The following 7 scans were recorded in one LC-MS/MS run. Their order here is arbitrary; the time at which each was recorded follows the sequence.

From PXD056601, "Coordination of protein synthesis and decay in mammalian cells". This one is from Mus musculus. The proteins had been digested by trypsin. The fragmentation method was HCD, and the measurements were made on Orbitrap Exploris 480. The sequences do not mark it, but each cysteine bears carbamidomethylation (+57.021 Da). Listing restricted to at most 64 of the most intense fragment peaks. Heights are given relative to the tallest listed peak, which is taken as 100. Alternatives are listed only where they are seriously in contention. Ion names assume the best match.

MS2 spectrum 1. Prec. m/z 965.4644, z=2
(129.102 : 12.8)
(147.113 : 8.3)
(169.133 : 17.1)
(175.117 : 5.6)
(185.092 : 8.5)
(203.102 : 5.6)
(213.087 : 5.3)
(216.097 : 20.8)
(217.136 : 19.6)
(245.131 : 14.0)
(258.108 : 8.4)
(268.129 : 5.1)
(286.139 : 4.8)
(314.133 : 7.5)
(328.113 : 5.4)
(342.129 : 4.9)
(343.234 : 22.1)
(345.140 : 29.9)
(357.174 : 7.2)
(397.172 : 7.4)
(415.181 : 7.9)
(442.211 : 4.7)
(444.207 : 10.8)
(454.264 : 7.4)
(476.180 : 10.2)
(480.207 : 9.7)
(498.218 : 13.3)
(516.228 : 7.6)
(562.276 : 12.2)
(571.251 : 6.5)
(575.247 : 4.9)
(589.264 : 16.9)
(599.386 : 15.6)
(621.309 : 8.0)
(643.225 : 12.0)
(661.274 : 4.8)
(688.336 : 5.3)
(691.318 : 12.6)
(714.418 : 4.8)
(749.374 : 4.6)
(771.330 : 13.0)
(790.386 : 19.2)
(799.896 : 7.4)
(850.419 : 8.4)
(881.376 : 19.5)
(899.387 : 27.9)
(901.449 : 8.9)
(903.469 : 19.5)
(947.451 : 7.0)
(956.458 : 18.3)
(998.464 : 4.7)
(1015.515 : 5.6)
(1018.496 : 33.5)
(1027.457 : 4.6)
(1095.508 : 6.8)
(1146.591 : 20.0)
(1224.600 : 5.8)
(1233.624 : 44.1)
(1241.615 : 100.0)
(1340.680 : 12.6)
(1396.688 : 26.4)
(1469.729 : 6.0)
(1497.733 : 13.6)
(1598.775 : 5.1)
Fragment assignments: 175.117 is y1 +R, 562.276 is y4 +NIC, 691.318 is y5 +E, 790.386 is y6 +V, 903.469 is y7 +I, 1018.496 is y8 +D, 1146.591 is y9 +K, 1233.624 is y10 +S, 1396.688 is y11 +Y, 1497.733 is y12 +T, 749.374 is y12(2+), 1598.775 is y13 +T, 799.896 is y13(2+), 850.419 is y14(2+) +T, 1027.457 is b9, 213.087 is b2-18, 314.133 is b3-18, 415.181 is b4-18, 516.228 is b5-18, 203.102 is a2, 956.458 is prec-18(2+), 357.174 is int. ENI
Ranking: {"ETTTTYSKDIVENICR": "99%"}
RT: 79.3 min

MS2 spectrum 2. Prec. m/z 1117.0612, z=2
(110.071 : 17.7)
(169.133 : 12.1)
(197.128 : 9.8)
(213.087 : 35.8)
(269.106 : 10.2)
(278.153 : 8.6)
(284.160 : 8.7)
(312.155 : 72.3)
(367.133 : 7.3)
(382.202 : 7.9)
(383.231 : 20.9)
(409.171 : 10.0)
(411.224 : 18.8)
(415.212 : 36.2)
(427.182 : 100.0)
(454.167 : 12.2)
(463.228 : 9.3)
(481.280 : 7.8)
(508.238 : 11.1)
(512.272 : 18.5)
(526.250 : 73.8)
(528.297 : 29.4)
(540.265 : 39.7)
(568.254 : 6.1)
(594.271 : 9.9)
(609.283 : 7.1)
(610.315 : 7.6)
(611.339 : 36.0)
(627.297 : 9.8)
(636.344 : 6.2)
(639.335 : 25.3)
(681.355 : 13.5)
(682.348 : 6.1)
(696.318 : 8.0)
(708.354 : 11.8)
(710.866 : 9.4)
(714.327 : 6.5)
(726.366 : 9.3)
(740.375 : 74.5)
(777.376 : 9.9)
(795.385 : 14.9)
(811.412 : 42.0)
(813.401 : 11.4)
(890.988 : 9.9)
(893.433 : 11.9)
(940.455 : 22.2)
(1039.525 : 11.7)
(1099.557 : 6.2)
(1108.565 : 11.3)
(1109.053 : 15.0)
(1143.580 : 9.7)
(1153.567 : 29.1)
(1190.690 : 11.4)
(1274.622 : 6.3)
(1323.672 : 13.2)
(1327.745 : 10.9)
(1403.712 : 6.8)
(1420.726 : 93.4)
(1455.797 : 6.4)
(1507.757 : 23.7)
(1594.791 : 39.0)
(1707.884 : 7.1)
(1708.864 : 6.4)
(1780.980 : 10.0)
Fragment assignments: 278.153 is y2 +MK, 415.212 is y3 +H, 528.297 is y4 +I, 740.375 is y6 +PD, 811.412 is y7 +A, 940.455 is y8 +E, 1039.525 is y9 +V, 1153.567 is y10 +N, 1323.672 is y12 +GI, 1420.726 is y13 +P, 710.866 is y13(2+), 1507.757 is y14 +S, 1594.791 is y15 +S, 1707.884 is y16 +I, 197.128 is b2 +VP, 312.155 is b3 +D, 411.224 is b4 +V, 526.250 is b5 +D, 639.335 is b6 +I, 726.366 is b7 +S, 813.401 is b8 +S, 508.238 is b5-18, 708.354 is b7-18, 795.385 is b8-18, 169.133 is a2, 284.160 is a3, 383.231 is a4, 611.339 is a6, 213.087 is int. PD, 269.106 is int. HM, 427.182 is int. PDVD, 463.228 is int. PDIH, 481.280 is int. PGINV, 540.265 is int. PDVDI, 594.271 is int. PDIHM, 610.315 is int. PGINVE, 627.297 is int. PDVDIS, 110.071 is Imm-H
Ranking: {"VPDVDISSPGINVEAPDIHMK": "99%"}
RT: 103.5 min

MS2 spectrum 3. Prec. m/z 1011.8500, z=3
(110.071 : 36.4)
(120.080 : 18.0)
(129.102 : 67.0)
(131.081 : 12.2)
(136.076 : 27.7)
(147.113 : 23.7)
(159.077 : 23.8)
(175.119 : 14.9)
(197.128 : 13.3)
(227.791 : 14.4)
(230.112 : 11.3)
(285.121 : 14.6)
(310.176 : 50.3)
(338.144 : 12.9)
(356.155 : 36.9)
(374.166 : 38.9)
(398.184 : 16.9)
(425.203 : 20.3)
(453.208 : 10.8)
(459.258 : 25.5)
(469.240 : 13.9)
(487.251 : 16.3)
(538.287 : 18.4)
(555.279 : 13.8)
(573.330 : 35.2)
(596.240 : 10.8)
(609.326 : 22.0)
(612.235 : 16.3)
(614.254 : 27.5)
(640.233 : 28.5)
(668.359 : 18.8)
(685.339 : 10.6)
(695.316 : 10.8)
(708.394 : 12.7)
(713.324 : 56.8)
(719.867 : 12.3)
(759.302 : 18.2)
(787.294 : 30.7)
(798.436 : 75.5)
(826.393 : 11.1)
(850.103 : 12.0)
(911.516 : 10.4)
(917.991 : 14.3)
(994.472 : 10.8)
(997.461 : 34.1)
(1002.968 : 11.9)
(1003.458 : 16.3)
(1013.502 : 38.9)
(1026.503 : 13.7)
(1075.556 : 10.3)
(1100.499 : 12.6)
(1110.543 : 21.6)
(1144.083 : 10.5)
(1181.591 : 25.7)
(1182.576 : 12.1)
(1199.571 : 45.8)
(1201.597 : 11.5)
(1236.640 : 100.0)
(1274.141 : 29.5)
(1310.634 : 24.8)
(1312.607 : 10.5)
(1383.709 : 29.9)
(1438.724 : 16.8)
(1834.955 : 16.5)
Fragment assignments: 147.113 is y1 +K, 310.176 is y2 +Y, 425.203 is y3 +D, 538.287 is y4 +L, 609.326 is y5 +A, 708.394 is y6 +V, 997.461 is y8 +CE, 1110.543 is y9 +I, 1181.591 is y10 +A, 1310.634 is y11 +E, 1438.724 is y12 +K, 719.867 is y12(2+), 1834.955 is y16, 917.991 is y16(2+), 1075.556 is y19(2+) +SEV, 1144.083 is y20(2+) +H, 1274.141 is y22(2+) +PY, 159.077 is b2 +SA, 230.112 is b3 +A, 374.166 is b5 +SG, 487.251 is b6 +I, 1100.499 is b11, 1199.571 is b12 +V, 129.102 is y1-18, 356.155 is b5-18, 469.240 is b6-18, 131.081 is a2, 459.258 is a6, 197.128 is int. VP, 398.184 is int. PYH, 453.208 is int. HSEV, 614.254 is int. PYHSE, 713.324 is int. PYHSEV, 110.071 is Imm-H, 136.076 is Imm-Y
Ranking: {"SAASGIPYHSEVPVSLKEAICEVALDYK": "99%"}
RT: 120.0 min

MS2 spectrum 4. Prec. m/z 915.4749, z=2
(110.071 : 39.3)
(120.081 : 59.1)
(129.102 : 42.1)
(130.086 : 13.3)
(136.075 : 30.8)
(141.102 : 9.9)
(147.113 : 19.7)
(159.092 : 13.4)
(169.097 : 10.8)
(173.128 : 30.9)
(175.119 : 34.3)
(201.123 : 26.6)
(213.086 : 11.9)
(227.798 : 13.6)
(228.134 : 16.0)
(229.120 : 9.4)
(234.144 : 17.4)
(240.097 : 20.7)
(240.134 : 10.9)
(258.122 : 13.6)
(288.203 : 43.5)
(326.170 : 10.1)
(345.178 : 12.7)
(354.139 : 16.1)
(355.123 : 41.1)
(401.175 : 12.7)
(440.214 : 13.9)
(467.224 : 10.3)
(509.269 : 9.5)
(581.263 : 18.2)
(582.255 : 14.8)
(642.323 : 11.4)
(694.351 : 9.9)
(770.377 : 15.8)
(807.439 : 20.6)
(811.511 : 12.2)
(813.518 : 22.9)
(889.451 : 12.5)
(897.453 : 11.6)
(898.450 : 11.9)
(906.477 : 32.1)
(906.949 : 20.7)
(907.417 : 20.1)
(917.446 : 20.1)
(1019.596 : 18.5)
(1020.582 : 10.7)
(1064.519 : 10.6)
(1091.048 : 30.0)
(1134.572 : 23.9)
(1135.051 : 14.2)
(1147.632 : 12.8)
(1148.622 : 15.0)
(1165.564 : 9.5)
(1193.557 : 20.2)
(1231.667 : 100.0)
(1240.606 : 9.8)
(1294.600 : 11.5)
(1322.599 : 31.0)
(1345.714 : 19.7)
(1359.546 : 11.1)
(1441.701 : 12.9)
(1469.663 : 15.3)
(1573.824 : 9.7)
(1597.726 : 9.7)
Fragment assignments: 175.119 is y1 +R, 288.203 is y2 +I, 694.351 is y5 +QYD, 807.439 is y6 +L, 1019.596 is y8 +LV, 1231.667 is y10 +PD, 1345.714 is y11 +N, 1573.824 is y13 +DL, 240.097 is b2-17, 354.139 is b3-18, 355.123 is b3-17, 467.224 is b4-18, 581.263 is b5-18, 582.255 is b5-17, 907.417 is b8-17, 906.477 is prec-18(2+), 906.949 is prec-17(2+), 326.170 is int. PDL, 440.214 is int. DLNP, 136.075 is Imm-Y
Ranking: {"QQDLNPDLVLQYDIR": "99%"}
RT: 113.7 min

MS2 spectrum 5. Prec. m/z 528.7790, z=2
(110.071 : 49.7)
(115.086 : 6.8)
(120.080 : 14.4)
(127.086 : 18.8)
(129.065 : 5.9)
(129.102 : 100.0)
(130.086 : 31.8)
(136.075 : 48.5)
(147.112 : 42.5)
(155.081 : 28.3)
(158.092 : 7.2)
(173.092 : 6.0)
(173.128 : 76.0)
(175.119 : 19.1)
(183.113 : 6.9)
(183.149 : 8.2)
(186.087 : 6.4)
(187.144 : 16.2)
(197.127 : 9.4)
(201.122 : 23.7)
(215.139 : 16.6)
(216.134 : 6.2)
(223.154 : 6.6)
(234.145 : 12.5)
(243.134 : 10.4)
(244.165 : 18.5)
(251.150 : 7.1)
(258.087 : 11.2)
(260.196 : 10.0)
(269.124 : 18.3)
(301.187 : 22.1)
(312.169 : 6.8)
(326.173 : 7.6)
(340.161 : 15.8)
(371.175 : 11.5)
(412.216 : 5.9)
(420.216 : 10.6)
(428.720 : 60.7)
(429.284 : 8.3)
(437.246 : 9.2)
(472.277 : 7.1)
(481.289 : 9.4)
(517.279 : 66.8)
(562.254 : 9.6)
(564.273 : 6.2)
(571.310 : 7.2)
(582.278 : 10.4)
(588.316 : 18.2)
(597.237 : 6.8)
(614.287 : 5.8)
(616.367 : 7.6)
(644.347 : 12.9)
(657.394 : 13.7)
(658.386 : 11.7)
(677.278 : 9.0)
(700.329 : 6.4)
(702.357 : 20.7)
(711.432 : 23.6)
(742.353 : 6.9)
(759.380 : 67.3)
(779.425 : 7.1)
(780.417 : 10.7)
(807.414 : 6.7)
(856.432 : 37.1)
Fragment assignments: 147.112 is y1 +K, 260.196 is y2 +L, 517.279 is y4 +PC, 588.316 is y5 +A, 702.357 is y6 +N, 759.380 is y7 +G, 856.432 is y8 +P, 428.720 is y8(2+), 201.122 is b2 +SL, 129.102 is y1-18, 130.086 is y1-17, 742.353 is y7-17, 183.113 is b2-18, 173.128 is a2, 127.086 is int. PG-28, 155.081 is int. PG, 158.092 is int. NA-28, 186.087 is int. NA, 269.124 is int. PGN, 340.161 is int. PGNA, 371.175 is int. PCL
Ranking: {"SLPGNAPCLK": "99%"}
Further peaks fit a co-eluting peptide: RGPGLYYVDSEGNR (3+), giving 175.119 is y1, 481.289 is b5, 562.254 is y5, 644.347 is b6, 677.278 is y6, 807.414 is b7
RT: 65.1 min

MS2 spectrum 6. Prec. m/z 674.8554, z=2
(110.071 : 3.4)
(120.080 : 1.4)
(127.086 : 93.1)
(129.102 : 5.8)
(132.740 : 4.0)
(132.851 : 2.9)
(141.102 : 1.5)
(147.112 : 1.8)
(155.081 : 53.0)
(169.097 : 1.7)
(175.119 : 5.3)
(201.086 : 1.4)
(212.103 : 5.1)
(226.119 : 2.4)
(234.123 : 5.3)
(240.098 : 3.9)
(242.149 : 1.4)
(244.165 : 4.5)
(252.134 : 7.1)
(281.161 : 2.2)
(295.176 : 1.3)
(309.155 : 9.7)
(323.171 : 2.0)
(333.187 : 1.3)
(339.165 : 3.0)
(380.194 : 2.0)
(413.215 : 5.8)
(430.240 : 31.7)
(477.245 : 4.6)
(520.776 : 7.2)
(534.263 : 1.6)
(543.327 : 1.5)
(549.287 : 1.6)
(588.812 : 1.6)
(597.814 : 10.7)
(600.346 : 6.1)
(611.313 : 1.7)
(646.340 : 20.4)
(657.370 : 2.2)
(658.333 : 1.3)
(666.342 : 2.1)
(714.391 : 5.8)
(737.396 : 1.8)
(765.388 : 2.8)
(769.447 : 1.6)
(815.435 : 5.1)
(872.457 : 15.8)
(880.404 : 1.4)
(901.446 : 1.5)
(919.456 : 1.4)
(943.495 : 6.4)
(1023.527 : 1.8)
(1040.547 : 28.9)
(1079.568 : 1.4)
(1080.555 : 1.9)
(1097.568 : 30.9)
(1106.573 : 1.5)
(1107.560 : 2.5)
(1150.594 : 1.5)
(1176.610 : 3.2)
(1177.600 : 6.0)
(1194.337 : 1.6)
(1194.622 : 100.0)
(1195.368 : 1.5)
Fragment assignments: 175.119 is y1 +R, 333.187 is y3 +GT, 430.240 is y4 +P, 543.327 is y5 +I, 600.346 is y6 +G, 714.391 is y7 +N, 815.435 is y8 +T, 872.457 is y9 +G, 943.495 is y10 +A, 1040.547 is y11 +P, 520.776 is y11(2+), 1097.568 is y12 +G, 549.287 is y12(2+), 1194.622 is y13 +P, 597.814 is y13(2+), 646.340 is y14(2+) +P, 155.081 is b2 +GP, 252.134 is b3 +P, 309.155 is b4 +G, 477.245 is b6 +PA, 534.263 is b7 +G, 919.456 is b11, 413.215 is y4-17, 1023.527 is y11-17, 1176.610 is y13-18, 1177.600 is y13-17, 588.812 is y13-18(2+), 234.123 is b3-18, 901.446 is b11-18, 127.086 is a2, 281.161 is a4, 666.342 is prec-17(2+), 141.102 is int. PA-28, 169.097 is int. PA, 226.119 is int. GPA, 323.171 is int. PGPA, 380.194 is int. PGPAG
Ranking: {"GPPGPAGTNGIPGTR": "90%"}
RT: 63.3 min

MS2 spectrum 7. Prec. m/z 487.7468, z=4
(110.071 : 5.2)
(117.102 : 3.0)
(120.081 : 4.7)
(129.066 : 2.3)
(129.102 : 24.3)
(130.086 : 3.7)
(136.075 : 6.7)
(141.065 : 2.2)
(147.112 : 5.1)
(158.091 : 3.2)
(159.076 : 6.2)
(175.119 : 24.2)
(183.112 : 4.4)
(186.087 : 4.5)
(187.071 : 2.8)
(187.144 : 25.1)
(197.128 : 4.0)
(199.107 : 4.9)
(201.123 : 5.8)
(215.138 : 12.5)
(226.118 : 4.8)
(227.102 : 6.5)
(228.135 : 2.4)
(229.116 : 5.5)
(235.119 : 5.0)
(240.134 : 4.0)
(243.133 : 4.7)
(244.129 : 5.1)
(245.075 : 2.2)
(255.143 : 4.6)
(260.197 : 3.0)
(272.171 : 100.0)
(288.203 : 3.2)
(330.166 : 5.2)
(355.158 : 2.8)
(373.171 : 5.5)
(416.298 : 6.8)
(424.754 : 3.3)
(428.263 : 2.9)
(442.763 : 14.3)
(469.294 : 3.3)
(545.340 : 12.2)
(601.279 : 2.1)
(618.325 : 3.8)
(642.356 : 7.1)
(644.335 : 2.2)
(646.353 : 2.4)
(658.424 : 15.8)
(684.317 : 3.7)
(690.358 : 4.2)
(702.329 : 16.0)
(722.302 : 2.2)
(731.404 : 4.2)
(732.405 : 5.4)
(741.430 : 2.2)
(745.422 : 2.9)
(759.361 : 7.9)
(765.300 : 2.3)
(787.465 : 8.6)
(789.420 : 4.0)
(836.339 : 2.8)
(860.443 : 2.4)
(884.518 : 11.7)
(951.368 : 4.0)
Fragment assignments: 175.119 is y1 +R, 288.203 is y2 +I, 416.298 is y3 +K, 545.340 is y4 +E, 658.424 is y5 +L, 787.465 is y6 +E, 884.518 is y7 +P, 442.763 is y7(2+), 229.116 is b2 +LD, 158.091 is y1-17, 201.123 is a2, 136.075 is Imm-Y
Ranking: {"LDADKYENDPELEKIR": "99%"}
RT: 71.2 min